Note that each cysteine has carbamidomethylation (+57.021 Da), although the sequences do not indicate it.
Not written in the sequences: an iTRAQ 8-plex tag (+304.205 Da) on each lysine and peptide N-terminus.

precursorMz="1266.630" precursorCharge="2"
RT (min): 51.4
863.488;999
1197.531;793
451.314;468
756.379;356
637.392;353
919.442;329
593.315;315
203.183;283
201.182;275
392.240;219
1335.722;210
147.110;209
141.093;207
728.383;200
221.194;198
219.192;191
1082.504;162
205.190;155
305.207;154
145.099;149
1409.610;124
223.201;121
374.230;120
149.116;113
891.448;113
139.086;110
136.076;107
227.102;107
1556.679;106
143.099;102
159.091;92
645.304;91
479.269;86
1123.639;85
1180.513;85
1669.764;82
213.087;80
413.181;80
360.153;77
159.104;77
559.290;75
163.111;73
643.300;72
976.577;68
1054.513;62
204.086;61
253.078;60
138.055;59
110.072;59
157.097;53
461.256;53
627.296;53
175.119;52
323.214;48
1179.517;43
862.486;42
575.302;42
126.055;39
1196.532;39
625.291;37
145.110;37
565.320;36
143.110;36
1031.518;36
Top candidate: SSNYYYDPDFIPEWK [almost certain]
Modifications: only the fixed ones; Chemical formula: C106[13C]14H166N24[15N]2O34; Theoretical neutral mass: 2531.2470 Da; Intensity explained: 62%; Protein: Protein mesh (C7M84_003489, A0A423TMW9); Residues: 824-838; Observed mass: 2531.245 Da; Order not shown by the fragments: P8-D9, P12-E13
Peak labels: y4 863.49, b7 1197.53, y1 451.31, b4 756.38, y2 637.39, b5 919.44, b3 593.32, b1 392.24, y8 1335.72, a4 728.38, b6 1082.50, b9 1409.61, a5 891.45, imm Y 136.08, internal PE 227.10, b10 1556.68, imm W 159.09, b2 479.27, y6 1123.64, b7-17 1180.51, b11 1669.76, internal DP 213.09, internal PEW 413.18, internal PDF 360.15, y5 976.58, a6 1054.51, b7-18 1179.52, b3-18 575.30, a3 565.32

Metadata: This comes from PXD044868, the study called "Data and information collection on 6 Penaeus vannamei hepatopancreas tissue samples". In terms of species, the sample is from Penaeus vannamei. Sample details: material: hepatopancreas; treatment: white spot syndrome virus infection; time: 12 h post infection. Digestion enzyme: trypsin. MS/MS acquired on Q Exactive HF.